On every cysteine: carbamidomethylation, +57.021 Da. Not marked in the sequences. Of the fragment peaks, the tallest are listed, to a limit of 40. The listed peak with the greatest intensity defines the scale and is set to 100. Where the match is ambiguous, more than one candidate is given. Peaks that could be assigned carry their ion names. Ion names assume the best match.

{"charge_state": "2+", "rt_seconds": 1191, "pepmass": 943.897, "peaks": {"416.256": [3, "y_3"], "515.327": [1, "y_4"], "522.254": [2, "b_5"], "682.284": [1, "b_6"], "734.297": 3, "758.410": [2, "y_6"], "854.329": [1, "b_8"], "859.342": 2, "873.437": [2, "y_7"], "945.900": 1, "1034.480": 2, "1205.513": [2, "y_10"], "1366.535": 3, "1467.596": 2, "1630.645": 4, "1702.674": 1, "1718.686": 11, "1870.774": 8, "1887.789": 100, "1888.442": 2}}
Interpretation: AVSYTCGDCDQDVQLR (prob. 90%)
Chemical formula: C75H119N23O30S2
Backbone bonds with an ion: 7 of 15
Species: Periconia digitata
Stretches of unproven order: A1-T5, G7-D8, Q11-D12, Q14-R16

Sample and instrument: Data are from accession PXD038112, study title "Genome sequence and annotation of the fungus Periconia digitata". This sample is of Periconia digitata origin. Sample details: strain: Y3 (CNCM I-4278); material: mycelium. Protein cleavage by trypsin. For these measurements the instrument was timsTOF Pro.